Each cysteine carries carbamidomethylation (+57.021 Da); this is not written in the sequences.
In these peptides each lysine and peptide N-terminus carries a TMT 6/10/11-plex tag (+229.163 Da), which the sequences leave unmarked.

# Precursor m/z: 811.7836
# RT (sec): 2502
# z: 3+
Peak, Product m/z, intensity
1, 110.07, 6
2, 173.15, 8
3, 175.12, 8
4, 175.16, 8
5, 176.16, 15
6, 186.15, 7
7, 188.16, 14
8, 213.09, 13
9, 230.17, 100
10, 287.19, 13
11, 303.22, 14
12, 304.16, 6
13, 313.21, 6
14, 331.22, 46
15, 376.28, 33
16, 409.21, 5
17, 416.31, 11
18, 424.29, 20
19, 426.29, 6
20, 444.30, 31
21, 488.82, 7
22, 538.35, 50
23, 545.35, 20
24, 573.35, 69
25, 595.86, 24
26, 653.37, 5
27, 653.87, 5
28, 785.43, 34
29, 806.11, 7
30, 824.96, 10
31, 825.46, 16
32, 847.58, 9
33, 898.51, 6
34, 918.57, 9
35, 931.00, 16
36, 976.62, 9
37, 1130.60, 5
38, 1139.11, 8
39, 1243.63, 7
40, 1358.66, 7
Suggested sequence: TLEPDLTEDDVENKK 99%
PTMs: only the fixed ones | Formula: C97[13C]12H180N21[15N]3O37 | Theoretical neutral mass: 2432.3255 Da | Precursor mass error: +1.4 ppm | Intensity explained: 83% | Cleavages seen: 11 of 14 | From protein: Transcriptional repressor p66 alpha (Gatad2a, Q8CHY6) | Protein positions: 14-28 | Species: Mus musculus | Precursor neutral mass: 2432.329 Da
Identified fragments:
| m/z | ion |
|---|---|
| 213.09 | internal-PD |
| 230.17 | whole tag |
| 303.22 | a1 |
| 331.22 | b1 |
| 376.28 | y1 |
| 416.31 | a2 |
| 424.29 | y3++ |
| 426.29 | b2-H2O |
| 444.30 | b2 |
| 488.82 | y4++ |
| 538.35 | y5++ |
| 545.35 | a3 |
| 573.35 | b3 |
| 595.86 | y6++ |
| 653.37 | y7++ |
| 653.87 | y7++ 13C |
| 785.43 | b5 |
| 806.11 | p-NH3+++ |
| 824.96 | y10++ |
| 825.46 | y10++ 13C |
| 847.58 | y3 |
| 898.51 | b6 |
| 931.00 | y12++ |
| 976.62 | y4 |
| 1243.63 | b9 |
| 1358.66 | b10 |

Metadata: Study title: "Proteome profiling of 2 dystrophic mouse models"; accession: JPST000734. The sample is from Mus musculus. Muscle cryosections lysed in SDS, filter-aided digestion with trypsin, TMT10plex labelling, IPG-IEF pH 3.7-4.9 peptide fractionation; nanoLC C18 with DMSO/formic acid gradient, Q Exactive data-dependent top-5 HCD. Conditions of this sample: strain: C57BL/6 background; material: tibialis anterior muscle; health: mixed: healthy and Duchenne muscular dystrophy models; multiplexed genotypes: wild type, mdx, mdx52 (3 mice each); fraction: IEF fraction 22. The digesting enzyme was trypsin. Instrument and fragmentation method: Q Exactive, HCD.